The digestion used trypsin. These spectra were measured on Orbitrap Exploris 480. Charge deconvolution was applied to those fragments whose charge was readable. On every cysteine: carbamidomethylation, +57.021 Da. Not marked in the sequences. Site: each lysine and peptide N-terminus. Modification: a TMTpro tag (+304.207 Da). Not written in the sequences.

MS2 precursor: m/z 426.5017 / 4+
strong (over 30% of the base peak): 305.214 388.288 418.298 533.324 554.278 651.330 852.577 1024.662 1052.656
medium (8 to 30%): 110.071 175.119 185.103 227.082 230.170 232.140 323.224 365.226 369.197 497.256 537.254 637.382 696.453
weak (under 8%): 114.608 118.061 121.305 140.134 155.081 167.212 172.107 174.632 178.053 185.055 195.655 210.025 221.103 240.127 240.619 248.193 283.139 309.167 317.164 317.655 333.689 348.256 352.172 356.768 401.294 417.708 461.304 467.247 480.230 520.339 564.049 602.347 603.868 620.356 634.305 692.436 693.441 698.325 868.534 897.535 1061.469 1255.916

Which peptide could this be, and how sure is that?
1. LDSKPGQHGR | 99%

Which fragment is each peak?
110.071 = imm. H; 155.081 = internal-PG; 175.119 = y1; 185.103 = y3²⁺; 232.140 = y2; 240.619 = y4-NH3²⁺; 283.139 = internal-PGQ; 305.214 = tag ion; 317.655 = y6-NH3²⁺; 352.172 = y3-NH3; 369.197 = y3; 418.298 = b1; 480.230 = y4-NH3; 497.256 = y4; 520.339 = internal-SK; 533.324 = b2; 537.254 = y5-NH3; 554.278 = y5; 602.347 = b3-H2O; 603.868 = b6²⁺; 620.356 = b3; 634.305 = y6-NH3; 651.330 = y6; 1024.662 = a4; 1052.656 = b4

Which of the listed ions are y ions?
y1, y2, y3, y4, y5 and y6.

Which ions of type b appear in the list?
b1, b2, b3, b4 and b6.